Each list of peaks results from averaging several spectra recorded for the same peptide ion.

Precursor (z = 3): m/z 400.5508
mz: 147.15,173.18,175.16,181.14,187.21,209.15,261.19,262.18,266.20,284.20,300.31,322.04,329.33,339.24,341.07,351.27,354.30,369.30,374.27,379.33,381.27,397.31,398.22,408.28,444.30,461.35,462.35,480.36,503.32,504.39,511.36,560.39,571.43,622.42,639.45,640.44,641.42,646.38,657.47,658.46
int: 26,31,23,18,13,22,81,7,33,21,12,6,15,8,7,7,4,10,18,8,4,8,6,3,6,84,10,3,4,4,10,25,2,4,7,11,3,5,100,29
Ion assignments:
147.15 → y1 +K
261.19 → y2 +N
374.27 → y3 +L
461.35 → y4 +S
560.39 → y5 +V
657.47 → y6 +P
329.33 → y6 2+
444.30 → y4-NH3
639.45 → y6-H2O
341.07 → b3-NH3
622.42 → b6-H2O
640.44 → b6 or y6-NH3
462.35 → y4 13C
658.46 → y6 13C
Rank 1: DQNGKPVSLNK
Est. probability: 0.99
Modifications: none
Formula: C50H86N16O18

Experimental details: The sample comes from Zea mays. The fragmentation method was HCD. MS2 resolution: low (0.5 m/z tolerance).